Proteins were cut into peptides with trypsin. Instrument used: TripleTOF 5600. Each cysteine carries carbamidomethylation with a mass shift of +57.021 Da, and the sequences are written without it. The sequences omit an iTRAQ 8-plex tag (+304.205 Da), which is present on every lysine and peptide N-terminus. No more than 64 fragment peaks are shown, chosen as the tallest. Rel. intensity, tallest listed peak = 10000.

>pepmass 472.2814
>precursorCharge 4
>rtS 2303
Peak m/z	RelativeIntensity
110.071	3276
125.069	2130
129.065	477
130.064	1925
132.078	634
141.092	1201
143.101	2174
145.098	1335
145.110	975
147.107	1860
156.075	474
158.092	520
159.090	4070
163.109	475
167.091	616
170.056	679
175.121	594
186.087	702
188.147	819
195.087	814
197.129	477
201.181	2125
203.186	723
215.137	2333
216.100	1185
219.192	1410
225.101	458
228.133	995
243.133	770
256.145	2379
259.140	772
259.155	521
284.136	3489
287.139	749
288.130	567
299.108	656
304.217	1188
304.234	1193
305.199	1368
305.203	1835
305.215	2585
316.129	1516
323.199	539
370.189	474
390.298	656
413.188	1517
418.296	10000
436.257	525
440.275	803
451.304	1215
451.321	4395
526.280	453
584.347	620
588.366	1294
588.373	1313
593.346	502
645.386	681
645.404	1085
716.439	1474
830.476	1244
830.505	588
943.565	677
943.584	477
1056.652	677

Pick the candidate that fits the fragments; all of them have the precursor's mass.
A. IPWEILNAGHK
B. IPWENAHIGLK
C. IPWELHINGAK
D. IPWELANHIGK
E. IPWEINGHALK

Choose A, IPWEILNAGHK. Matched b and y fragment ions: 10 for A, 5 for B, 6 for C, 6 for D and 6 for E.

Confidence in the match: secure
Ion assignments: 451.32 (y1), 588.37 (y2), 645.40 (y3), 323.20 (y3^2), 716.44 (y4), 593.35 (y8^2), 418.30 (b1), 830.48 (b4), 943.57 (b5), 1056.65 (b6), 584.35 (y8-H2O^2), 390.30 (a1), 110.07 (H immonium), 159.09 (W immonium), 305.22 (cleaved tag)